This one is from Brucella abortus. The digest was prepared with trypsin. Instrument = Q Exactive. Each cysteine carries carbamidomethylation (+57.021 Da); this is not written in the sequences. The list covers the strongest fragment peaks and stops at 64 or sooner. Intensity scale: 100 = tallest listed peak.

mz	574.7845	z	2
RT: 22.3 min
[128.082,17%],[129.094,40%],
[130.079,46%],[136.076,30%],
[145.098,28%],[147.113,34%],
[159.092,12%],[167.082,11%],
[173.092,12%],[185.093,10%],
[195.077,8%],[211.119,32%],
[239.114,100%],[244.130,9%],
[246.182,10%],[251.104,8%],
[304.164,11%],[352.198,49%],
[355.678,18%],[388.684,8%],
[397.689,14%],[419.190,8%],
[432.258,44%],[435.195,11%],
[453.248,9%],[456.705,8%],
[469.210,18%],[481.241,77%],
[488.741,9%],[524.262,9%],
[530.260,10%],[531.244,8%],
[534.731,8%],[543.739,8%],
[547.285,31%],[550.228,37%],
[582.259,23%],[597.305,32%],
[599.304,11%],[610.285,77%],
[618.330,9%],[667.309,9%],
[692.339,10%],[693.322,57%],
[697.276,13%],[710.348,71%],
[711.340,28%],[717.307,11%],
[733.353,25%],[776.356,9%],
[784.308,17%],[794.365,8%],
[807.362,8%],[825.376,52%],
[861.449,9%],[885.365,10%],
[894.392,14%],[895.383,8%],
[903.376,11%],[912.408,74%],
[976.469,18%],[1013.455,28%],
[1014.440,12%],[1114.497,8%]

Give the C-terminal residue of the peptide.
K, that is, lysine.

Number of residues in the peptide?
Length: 10 residues.

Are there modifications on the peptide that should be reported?
No modifications to list.

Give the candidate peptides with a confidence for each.
TADKDADWVK (prob. 0.99)

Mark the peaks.
147.113 (y1 +K), 246.182 (y2 +V), 432.258 (y3 +W), 547.285 (y4 +D), 618.330 (y5 +A), 733.353 (y6 +D), 861.449 (y7 +K), 976.469 (y8 +D), 488.741 (y8^2+), 524.262 (y9^2+ +A), 173.092 (b2 +TA), 531.244 (b5 +DKD), 717.307 (b7 +AD), 903.376 (b8 +W), 530.260 (y4-17), 885.365 (b8-18), 145.098 (a2), 159.092 (W immonium)